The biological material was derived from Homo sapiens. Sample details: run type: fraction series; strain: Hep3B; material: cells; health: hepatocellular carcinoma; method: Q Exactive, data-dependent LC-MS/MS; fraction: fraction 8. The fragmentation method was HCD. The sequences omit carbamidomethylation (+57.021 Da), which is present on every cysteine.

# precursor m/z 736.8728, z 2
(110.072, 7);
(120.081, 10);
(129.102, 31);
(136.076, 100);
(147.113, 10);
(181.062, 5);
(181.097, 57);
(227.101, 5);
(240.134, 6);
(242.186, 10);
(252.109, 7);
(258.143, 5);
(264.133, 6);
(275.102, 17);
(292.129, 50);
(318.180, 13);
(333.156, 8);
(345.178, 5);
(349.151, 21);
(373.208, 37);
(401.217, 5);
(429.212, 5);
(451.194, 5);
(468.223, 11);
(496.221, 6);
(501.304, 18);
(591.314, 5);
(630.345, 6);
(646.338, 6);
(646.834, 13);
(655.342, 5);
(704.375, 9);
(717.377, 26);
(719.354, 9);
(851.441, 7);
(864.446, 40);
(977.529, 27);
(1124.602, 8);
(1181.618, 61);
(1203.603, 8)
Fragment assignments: 147.11 y1, 373.21 y3, 501.30 y4, 630.35 y5, 717.38 y6, 864.45 y7, 977.53 y8, 1124.60 y9, 1181.62 y10, 591.31 y10++, 655.34 y11++, 292.13 b2, 349.15 b3, 496.22 b4, 129.10 y1-H2O, 258.14 y2-H2O, 646.34 y11-H2O++, 646.83 y11-NH3++, 275.10 b2-NH3, 264.13 a2, 468.22 a4, 227.10 internal-PE, 318.18 internal-GFL, 333.16 internal-QGF, 345.18 internal-SEK, 120.08 imm(F), 136.08 imm(Y)
Sequence: YQGFLFSEKPEK
Posterior probability: 0.99
Modified residues: none
Monoisotopic mass: 1471.7347 Da
Error: -2.5 ppm
Cleavages seen: 10 of 11
Protein: DNA-dependent protein kinase catalytic subunit (PRKDC, P78527)
Residues: 1962-1973
Taxon: Homo sapiens
Precursor neutral mass: 1471.731 Da
Order not shown by the fragments: P10-E11